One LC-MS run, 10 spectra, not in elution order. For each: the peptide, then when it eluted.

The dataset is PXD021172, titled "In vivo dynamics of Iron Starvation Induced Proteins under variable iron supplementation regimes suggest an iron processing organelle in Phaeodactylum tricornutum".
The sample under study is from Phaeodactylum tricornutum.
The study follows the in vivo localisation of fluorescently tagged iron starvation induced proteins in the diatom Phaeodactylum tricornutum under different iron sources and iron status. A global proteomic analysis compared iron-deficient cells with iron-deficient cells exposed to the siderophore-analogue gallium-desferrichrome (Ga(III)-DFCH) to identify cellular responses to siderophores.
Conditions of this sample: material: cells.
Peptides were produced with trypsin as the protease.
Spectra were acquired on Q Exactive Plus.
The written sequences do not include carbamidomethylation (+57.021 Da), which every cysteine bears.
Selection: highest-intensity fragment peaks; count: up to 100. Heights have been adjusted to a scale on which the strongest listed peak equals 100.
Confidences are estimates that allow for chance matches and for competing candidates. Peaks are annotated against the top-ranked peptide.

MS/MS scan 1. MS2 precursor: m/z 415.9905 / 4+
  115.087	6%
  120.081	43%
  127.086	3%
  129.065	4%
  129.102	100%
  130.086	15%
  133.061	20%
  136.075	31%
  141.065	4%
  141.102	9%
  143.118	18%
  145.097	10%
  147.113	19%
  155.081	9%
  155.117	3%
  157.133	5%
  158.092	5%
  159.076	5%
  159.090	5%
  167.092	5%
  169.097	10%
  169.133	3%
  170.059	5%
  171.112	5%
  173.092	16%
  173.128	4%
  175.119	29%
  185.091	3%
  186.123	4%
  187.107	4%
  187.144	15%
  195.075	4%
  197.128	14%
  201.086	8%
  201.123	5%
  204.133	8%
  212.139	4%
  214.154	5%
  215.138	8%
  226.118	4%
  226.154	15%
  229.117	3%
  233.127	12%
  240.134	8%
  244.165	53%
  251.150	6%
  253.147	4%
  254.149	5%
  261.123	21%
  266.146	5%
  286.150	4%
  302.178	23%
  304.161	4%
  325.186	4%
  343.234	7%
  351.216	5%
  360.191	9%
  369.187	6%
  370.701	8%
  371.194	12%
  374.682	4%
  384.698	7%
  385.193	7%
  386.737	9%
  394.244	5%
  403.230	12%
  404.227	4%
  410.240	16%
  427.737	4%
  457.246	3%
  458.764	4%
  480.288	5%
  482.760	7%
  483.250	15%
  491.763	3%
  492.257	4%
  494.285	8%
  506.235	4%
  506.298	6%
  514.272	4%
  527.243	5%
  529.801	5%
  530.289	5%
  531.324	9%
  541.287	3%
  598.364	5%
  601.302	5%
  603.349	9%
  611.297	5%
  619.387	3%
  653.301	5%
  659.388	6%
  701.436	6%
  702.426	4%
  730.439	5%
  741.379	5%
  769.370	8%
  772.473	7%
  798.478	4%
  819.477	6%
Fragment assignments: y1+ = 147.113, y2+ = 244.165, y3+ = 343.234, y4+ = 506.298, y5+ = 603.349, y5++ = 302.178, b2+ = 201.086, b8+ = 819.477, b8++ = 410.240, b9++ = 458.764, b10++ = 494.285, b11++ = 529.801, y1-H2O+ = 129.102, y1-NH3+ = 130.086, y2-H2O+ = 226.154, a2+ = 173.092, APA internal = 240.134, PYV internal = 360.191, KPPA internal = 394.244, PYVP internal = 457.246, Y immonium = 136.075
Top candidate: AEKPKPPAPAAPYVPK - 99%
RT (min): 22.5

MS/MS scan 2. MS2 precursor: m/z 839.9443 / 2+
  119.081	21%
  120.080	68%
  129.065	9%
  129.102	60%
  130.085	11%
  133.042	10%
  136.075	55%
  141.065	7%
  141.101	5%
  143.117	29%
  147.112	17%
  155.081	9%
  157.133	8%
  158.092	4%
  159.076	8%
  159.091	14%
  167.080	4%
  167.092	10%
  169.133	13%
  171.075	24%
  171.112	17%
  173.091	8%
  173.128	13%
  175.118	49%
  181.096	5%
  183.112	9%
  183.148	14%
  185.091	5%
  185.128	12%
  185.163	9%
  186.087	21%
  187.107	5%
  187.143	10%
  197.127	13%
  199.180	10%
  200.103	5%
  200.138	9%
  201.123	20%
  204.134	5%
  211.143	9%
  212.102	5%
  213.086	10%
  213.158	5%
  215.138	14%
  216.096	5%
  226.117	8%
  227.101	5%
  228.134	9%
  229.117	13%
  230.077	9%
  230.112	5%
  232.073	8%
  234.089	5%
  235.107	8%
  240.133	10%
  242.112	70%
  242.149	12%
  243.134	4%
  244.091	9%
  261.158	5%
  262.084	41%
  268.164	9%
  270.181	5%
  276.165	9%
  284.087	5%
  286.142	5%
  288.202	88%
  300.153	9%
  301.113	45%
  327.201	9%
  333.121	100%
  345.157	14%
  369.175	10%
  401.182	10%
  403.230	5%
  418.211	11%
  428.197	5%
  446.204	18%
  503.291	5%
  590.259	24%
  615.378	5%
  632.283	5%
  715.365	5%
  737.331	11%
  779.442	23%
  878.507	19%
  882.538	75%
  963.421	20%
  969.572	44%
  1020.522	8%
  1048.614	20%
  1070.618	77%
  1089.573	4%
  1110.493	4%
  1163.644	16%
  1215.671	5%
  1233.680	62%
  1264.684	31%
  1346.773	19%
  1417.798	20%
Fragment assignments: y1+ = 175.118, y2+ = 288.202, y3+ = 403.230, y5+ = 615.378, y8+ = 882.538, y9+ = 969.572, y10+ = 1070.618, y11+ = 1233.680, y12+ = 1346.773, y13+ = 1417.798, b2+ = 262.084, b3+ = 333.121, b4+ = 446.204, y1-NH3+ = 158.092, y11-H2O+ = 1215.671, b4-H2O+ = 428.197, a2+ = 234.089, a4+ = 418.211, SPG internal = 242.112, PGL internal = 268.164, CAL internal = 345.157, C(cam) immonium = 133.042, Y immonium = 136.075
Top candidate: TCALYTSPGLLVDLR - 99%
RT (min): 64.8

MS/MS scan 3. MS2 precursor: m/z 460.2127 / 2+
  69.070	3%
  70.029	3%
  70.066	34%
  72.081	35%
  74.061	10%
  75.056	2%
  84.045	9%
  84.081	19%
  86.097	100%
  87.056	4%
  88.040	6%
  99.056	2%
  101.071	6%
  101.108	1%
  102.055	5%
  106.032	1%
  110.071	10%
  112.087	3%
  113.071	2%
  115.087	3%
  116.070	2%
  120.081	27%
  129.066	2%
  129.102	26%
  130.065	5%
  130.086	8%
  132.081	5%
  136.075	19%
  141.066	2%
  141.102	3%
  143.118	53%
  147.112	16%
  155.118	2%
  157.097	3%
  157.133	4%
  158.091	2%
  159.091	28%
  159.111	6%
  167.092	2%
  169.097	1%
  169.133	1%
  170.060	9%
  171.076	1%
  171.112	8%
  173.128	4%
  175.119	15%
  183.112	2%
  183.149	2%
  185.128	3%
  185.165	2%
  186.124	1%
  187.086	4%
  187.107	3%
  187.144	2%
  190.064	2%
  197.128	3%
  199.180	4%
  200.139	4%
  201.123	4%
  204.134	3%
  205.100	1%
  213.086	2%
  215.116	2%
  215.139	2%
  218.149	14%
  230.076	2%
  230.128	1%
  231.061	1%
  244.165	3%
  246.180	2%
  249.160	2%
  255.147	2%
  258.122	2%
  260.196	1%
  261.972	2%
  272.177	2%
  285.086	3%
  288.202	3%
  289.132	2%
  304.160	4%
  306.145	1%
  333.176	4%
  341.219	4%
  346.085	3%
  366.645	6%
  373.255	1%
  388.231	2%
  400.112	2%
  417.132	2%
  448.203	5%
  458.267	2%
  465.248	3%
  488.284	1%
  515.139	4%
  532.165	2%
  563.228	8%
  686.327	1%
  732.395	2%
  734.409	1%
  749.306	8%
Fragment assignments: y1+ = 147.112, y2+ = 218.149, y3+ = 333.176, y4+ = 448.203, y5+ = 563.228, y6+ = 749.306, b2+ = 171.112, y1-H2O+ = 129.102, y1-NH3+ = 130.086, y2-H2O+ = 200.139, y2-NH3+ = 201.123, y6-NH3++ = 366.645, a2+ = 143.118, DDD internal = 346.085, WDDD internal = 532.165, K-NH3 immonium = 84.081, L/I immonium = 86.097, D immonium = 88.040, K immonium = 101.108, W immonium = 159.091
Top candidate: GLWDDDAK - 99%
RT (min): 34.2

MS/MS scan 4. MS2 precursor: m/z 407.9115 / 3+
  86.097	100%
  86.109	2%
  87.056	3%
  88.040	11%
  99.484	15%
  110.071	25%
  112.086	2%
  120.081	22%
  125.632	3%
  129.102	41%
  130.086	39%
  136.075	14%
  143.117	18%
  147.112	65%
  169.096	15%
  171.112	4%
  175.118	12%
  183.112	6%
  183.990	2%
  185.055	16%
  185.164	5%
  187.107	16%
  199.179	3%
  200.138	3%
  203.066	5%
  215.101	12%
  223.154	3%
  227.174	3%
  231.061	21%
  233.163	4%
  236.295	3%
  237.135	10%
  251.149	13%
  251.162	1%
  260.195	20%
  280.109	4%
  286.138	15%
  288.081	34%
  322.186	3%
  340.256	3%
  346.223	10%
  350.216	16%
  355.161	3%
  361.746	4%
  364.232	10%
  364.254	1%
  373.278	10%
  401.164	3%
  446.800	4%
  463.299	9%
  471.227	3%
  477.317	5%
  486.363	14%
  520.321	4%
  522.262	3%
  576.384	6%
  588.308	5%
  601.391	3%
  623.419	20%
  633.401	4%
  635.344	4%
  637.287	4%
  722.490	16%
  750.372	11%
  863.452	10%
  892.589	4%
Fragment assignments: y1+ = 147.112, y2+ = 260.195, y3+ = 373.278, y4+ = 486.363, y5+ = 623.419, y6+ = 722.490, y6++ = 361.746, y8+ = 892.589, y8++ = 446.800, b2+ = 215.101, y1-H2O+ = 129.102, y1-NH3+ = 130.086, a2+ = 187.107, GL-CO internal = 143.117, GL internal = 171.112, LL-CO internal = 199.179, DD-CO internal = 203.066, HL-CO internal = 223.154, LL internal = 227.174, DD internal = 231.061, VH internal = 237.135, HL internal = 251.149, DGL internal = 286.138, DDG internal = 288.081, LLL internal = 340.256, LVH internal = 350.216, HLL internal = 364.232, DDGL internal = 401.164, LVHL internal = 463.299, HLLL internal = 477.317, L/I immonium = 86.097, D immonium = 88.040, H immonium = 110.071
Top candidate: VDDGLVHLLLK - 99%
RT (min): 57.9

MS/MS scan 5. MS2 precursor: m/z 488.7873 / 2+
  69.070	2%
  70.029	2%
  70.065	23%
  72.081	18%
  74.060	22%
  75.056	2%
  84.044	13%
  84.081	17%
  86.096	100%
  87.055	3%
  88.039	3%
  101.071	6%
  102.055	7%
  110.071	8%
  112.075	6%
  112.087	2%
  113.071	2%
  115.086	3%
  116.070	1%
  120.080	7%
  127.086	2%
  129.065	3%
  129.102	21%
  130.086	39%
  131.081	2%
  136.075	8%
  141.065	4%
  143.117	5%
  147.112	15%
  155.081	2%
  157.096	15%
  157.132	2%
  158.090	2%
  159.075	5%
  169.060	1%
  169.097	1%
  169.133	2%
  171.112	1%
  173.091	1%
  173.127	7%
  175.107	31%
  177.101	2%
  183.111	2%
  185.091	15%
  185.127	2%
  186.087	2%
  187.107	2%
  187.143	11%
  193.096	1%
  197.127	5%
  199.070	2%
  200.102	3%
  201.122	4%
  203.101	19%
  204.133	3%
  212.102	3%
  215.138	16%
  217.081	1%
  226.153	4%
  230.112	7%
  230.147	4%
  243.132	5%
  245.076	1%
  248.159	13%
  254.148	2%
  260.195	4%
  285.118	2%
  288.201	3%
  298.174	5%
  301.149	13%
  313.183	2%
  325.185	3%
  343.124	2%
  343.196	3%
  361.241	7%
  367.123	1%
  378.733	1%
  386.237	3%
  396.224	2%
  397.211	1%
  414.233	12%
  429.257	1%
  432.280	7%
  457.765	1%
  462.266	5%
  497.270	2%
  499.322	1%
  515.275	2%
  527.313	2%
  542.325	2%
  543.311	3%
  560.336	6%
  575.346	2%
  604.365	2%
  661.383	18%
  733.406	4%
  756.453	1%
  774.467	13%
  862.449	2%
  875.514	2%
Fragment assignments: y1+ = 147.112, y2+ = 248.159, y3+ = 361.241, y4+ = 432.280, y5+ = 560.336, y6+ = 661.383, y7+ = 774.467, y8+ = 875.514, b2+ = 203.101, y1-H2O+ = 129.102, y1-NH3+ = 130.086, y2-H2O+ = 230.147, y5-H2O+ = 542.325, y5-NH3+ = 543.311, y7-H2O+ = 756.453, y7-H2O++ = 378.733, y8-H2O++ = 429.257, b2-H2O+ = 185.091, b3-H2O+ = 298.174, a1+ = 74.060, a2+ = 175.107, AI-CO internal = 157.132, AI internal = 185.127, TL-CO internal = 187.143, TL-H2O internal = 197.127, QA internal = 200.102, TQ-H2O internal = 212.102, TL internal = 215.138, TQ internal = 230.112, TQA internal = 301.149, QAI internal = 313.183, LTQ-H2O internal = 325.185, LTQ internal = 343.196, LTQA internal = 414.233, Q-NH3 immonium = 84.044, K-NH3 immonium = 84.081, L/I immonium = 86.096, Q immonium = 101.071
Top candidate: TTLTQAITK - 99%
RT (min): 26.0

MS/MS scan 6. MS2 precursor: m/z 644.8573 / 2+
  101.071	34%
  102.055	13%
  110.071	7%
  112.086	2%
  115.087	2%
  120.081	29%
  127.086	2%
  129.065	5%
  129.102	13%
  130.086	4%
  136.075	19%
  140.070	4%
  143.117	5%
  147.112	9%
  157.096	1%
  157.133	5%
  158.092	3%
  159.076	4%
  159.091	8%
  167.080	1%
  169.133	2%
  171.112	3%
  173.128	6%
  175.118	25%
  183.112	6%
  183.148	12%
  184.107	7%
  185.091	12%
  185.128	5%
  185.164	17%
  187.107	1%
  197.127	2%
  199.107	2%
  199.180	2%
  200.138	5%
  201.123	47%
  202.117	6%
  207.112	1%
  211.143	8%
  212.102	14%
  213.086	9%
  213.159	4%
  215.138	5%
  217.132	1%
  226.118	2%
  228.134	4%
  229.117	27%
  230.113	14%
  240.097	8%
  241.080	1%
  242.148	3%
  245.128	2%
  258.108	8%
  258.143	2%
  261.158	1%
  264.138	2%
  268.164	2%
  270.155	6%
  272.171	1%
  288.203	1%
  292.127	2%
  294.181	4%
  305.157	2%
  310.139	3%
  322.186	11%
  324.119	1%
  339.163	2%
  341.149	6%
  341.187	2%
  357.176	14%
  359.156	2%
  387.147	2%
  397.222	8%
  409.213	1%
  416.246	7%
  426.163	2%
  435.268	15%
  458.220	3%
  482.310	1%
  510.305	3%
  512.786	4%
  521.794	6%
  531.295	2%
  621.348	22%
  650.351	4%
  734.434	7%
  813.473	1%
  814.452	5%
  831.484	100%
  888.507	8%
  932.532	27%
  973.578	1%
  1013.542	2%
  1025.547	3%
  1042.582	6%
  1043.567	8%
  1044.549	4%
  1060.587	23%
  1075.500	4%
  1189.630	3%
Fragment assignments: y1+ = 175.118, y2+ = 322.186, y3+ = 435.268, y4+ = 621.348, y5+ = 734.434, y6+ = 831.484, y6++ = 416.246, y7+ = 932.532, y8+ = 1060.587, y9+ = 1189.630, b2+ = 229.117, b3+ = 357.176, b4+ = 458.220, y1-NH3+ = 158.092, y2-NH3+ = 305.157, y6-NH3+ = 814.452, y8-H2O+ = 1042.582, y8-NH3+ = 1043.567, y8-H2O++ = 521.794, b3-H2O+ = 339.163, b6-H2O+ = 650.351, a2+ = 201.123, TP-CO internal = 171.112, PL-CO internal = 183.148, TP internal = 199.107, QT-CO internal = 202.117, PL internal = 211.143, QT-H2O internal = 212.102, QT internal = 230.113, EQ-H2O internal = 240.097, EQ internal = 258.108, LF internal = 261.158, EQT internal = 359.156, PLW internal = 397.222, PLWL internal = 510.305, Q immonium = 101.071, E immonium = 102.055, R-NH3 immonium = 112.086, F immonium = 120.081, W immonium = 159.091
Top candidate: VEQTPLWLFR - 99%
RT (min): 66.4

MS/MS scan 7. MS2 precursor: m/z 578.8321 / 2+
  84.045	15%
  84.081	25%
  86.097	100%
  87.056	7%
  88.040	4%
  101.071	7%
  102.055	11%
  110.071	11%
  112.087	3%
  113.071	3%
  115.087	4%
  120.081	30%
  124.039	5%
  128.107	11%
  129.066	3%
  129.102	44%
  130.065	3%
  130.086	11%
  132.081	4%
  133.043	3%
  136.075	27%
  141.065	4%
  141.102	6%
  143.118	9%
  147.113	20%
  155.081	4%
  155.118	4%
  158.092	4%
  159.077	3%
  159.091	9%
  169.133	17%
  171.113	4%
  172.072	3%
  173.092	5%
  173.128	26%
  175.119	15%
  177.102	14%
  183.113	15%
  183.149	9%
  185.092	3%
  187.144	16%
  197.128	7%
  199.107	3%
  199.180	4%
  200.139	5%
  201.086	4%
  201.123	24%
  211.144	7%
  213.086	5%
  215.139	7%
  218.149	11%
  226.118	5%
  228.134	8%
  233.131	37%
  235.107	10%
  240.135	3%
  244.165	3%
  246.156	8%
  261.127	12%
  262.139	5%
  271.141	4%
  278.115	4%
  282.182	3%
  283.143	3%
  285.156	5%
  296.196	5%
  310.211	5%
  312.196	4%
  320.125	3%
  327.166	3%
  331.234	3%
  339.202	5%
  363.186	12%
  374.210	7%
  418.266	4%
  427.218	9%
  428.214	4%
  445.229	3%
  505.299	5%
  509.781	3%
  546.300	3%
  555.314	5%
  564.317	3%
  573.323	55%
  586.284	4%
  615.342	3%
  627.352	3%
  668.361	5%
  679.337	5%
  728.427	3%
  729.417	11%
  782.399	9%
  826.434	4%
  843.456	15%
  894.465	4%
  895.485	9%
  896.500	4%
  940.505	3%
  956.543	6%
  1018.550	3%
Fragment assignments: y1+ = 147.113, y2+ = 262.139, y3+ = 363.186, y5+ = 573.323, y7+ = 729.417, y8+ = 843.456, y9+ = 956.543, b2+ = 201.123, y1-H2O+ = 129.102, y1-NH3+ = 130.086, y5-H2O+ = 555.314, y8-NH3+ = 826.434, b2-H2O+ = 183.113, b3-H2O+ = 296.196, a2+ = 173.128, NGV internal = 271.141, LNG internal = 285.156, VPL internal = 310.211, PLTD internal = 427.218, K-NH3 immonium = 84.081, L/I immonium = 86.097, N immonium = 87.056, D immonium = 88.040
Top candidate: VTLNGVPLTDK - 99%
Further peaks fit a co-eluting peptide: M(ox)LLNYSSIAK [z=2] - y2+ = 218.149, b2+ = 261.127, y3+ = 331.234, b3+ = 374.210, y4+ = 418.266, y5+ = 505.299, y6+ = 668.361, y7+ = 782.399, y8+ = 895.485
RT (min): 40.3

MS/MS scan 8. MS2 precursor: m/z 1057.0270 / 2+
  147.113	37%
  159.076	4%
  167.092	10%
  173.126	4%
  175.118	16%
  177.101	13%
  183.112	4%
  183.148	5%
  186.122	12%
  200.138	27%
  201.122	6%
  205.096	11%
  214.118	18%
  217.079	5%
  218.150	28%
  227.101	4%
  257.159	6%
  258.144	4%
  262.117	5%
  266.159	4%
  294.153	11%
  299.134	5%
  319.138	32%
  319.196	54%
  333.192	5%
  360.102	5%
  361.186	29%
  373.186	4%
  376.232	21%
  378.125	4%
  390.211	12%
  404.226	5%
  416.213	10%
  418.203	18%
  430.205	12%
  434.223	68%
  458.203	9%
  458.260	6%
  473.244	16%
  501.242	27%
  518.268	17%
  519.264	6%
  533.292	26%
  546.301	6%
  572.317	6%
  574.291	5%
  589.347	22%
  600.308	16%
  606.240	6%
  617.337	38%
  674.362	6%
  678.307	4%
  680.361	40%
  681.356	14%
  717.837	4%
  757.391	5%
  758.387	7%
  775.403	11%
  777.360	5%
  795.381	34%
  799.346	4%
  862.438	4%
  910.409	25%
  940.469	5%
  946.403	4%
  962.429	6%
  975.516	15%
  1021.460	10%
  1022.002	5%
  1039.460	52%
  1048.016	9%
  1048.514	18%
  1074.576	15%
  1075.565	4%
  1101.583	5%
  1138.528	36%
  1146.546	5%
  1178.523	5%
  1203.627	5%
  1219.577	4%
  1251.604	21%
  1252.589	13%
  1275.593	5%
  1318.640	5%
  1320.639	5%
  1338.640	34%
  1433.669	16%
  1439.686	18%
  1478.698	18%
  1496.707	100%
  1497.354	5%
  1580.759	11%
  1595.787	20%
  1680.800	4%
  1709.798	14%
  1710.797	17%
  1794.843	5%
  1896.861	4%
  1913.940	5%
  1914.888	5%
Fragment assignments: y1+ = 147.113, y2+ = 218.150, y3+ = 319.196, y4+ = 434.223, y5+ = 533.292, y6+ = 680.361, y7+ = 795.381, y8+ = 910.409, y9+ = 1039.460, y10+ = 1138.528, y11+ = 1251.604, y12+ = 1338.640, y13+ = 1439.686, y14+ = 1496.707, y15+ = 1595.787, y16+ = 1709.798, y18+ = 1913.940, b2+ = 200.138, b3+ = 257.159, b4+ = 404.226, b5+ = 518.268, b6+ = 617.337, b7+ = 674.362, b8+ = 775.403, b9+ = 862.438, b10+ = 975.516, b11+ = 1074.576, b12+ = 1203.627, b13+ = 1318.640, b14+ = 1433.669, b15+ = 1580.759, b17+ = 1794.843, y2-NH3+ = 201.122, y4-H2O+ = 416.213, y9-H2O+ = 1021.460, y12-H2O+ = 1320.639, y14-H2O+ = 1478.698, y18-NH3+ = 1896.861, b2-NH3+ = 183.112, b5-NH3+ = 501.242, b6-NH3+ = 600.308, b8-H2O+ = 757.391, b8-NH3+ = 758.387, a4+ = 376.232, a6+ = 589.347, prec-H2O++ = 1048.016, prec-NH3++ = 1048.514, GT internal = 159.076, GF-CO internal = 177.101, KG internal = 186.122, GF internal = 205.096, NV internal = 214.118, DT internal = 217.079, VGT internal = 258.144, FN internal = 262.117, GFN internal = 319.138, KGF internal = 333.192, EDD internal = 360.102, FNV internal = 361.186, DDF internal = 378.125, GFNV internal = 418.203, y16+ isotope = 1710.797
Top candidate: AKGFNVGTSLVEDDFVDTAK - 99%
RT (min): 53.2

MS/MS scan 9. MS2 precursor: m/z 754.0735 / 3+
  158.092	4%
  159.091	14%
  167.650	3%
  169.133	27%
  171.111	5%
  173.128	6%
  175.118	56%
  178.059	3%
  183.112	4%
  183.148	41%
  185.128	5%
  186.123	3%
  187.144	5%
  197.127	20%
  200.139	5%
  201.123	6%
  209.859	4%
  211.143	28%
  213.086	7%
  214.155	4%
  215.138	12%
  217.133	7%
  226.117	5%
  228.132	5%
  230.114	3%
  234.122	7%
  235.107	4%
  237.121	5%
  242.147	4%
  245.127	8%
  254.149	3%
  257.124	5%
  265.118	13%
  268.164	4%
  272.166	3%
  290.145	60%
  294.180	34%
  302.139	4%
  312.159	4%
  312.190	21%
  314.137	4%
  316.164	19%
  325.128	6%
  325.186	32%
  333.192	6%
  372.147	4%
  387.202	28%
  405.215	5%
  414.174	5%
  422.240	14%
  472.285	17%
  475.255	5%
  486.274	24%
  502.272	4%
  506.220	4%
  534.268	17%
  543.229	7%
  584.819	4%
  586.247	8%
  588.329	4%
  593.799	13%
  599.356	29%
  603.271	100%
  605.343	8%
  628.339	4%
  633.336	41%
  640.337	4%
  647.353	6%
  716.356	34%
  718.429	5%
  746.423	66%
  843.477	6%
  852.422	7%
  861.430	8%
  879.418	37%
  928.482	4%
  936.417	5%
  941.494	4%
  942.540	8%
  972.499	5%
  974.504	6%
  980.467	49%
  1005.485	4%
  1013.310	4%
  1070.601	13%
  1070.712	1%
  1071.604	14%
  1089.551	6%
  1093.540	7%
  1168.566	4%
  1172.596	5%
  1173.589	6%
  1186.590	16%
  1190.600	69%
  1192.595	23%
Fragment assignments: y1+ = 175.118, y2+ = 290.145, y4+ = 506.220, y5+ = 603.271, y5++ = 302.139, y6+ = 716.356, y7+ = 879.418, y8+ = 980.467, y9+ = 1093.540, y10+ = 1190.600, b2+ = 245.127, b5+ = 534.268, b6+ = 633.336, b7+ = 746.423, b8+ = 843.477, b9+ = 942.540, b10+ = 1070.601, y1-NH3+ = 158.092, y5-NH3+ = 586.247, y10-H2O+ = 1172.596, a2+ = 217.133, a6+ = 605.343, a7+ = 718.429, PV-CO internal = 169.133, AV internal = 171.111, LP-CO internal = 183.148, LT-CO internal = 187.144, PV internal = 197.127, VQ-CO internal = 200.139, LP internal = 211.143, LT internal = 215.138, QP internal = 226.117, VQ internal = 228.132, TY-CO internal = 237.121, AAV internal = 242.147, TY internal = 265.118, PLT-H2O internal = 294.180, PLT internal = 312.190, PFA internal = 316.164, PVQ internal = 325.186, PFAA internal = 387.202, PVQP internal = 422.240, PLTY internal = 475.255, PFAAVL internal = 599.356, b10+ isotope = 1071.604, y10-H2O+ isotope = 1173.589
Top candidate: FPFAAVLPVQPLTYLPTDDR - 99%
RT (min): 86.6

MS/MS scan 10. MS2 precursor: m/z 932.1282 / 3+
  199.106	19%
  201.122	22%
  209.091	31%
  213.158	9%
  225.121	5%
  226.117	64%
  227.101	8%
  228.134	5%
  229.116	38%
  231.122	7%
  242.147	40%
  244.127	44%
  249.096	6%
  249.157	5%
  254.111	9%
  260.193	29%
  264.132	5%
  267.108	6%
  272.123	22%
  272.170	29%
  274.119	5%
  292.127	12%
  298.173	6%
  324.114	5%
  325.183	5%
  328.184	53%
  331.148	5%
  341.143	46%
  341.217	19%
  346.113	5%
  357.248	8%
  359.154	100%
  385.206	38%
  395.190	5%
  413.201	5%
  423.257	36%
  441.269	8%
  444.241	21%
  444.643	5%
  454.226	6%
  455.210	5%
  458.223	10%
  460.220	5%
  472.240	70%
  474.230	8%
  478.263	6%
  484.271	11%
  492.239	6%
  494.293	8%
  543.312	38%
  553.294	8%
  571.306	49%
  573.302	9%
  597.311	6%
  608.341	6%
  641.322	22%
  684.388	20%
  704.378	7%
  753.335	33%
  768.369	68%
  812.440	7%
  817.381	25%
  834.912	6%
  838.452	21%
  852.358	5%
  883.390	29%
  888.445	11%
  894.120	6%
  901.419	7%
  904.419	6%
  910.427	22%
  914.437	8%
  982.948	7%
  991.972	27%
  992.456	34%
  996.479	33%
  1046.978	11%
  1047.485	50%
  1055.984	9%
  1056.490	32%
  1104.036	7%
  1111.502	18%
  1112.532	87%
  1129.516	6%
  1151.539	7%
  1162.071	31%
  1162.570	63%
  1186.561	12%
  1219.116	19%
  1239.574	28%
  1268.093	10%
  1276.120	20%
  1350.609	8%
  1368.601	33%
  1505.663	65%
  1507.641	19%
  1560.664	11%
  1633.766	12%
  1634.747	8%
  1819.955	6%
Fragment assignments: y2+ = 260.193, y3+ = 423.257, y4+ = 494.293, y6+ = 608.341, y7+ = 768.369, y8+ = 883.390, y9+ = 996.479, y10+ = 1111.502, y11+ = 1239.574, y12+ = 1368.601, y13+ = 1505.663, y13++ = 753.335, y14+ = 1633.766, y14++ = 817.381, y16++ = 910.427, y17++ = 991.972, y18++ = 1055.984, y19++ = 1112.532, y20++ = 1162.071, y22++ = 1276.120, b2+ = 244.127, b3+ = 359.154, b4+ = 472.240, b5+ = 571.306, b6+ = 684.388, b7+ = 812.440, b21++ = 1186.561, b22++ = 1268.093, y12-H2O+ = 1350.609, y16-H2O++ = 901.419, y17-H2O++ = 982.948, y18-H2O++ = 1046.978, y18-NH3++ = 1047.485, y19-NH3++ = 1104.036, b2-H2O+ = 226.117, b2-NH3+ = 227.101, b3-H2O+ = 341.143, b4-H2O+ = 454.226, b4-NH3+ = 455.210, b5-H2O+ = 553.294, a4+ = 444.241, a5+ = 543.312, DL-CO internal = 201.122, LV internal = 213.158, DL internal = 229.116, IQ internal = 242.147, HE-H2O internal = 249.096, QY-CO internal = 264.132, HE internal = 267.108, QY internal = 292.127, DLV internal = 328.184, VIQ internal = 341.217, CGGA internal = 346.113, DLVI internal = 441.269, YSVK internal = 478.263, IQYS internal = 492.239, y20++ isotope = 1162.570
Top candidate: DKDLVIQYSVKHEQDLDCGGAYIK - 99%
RT (min): 42.0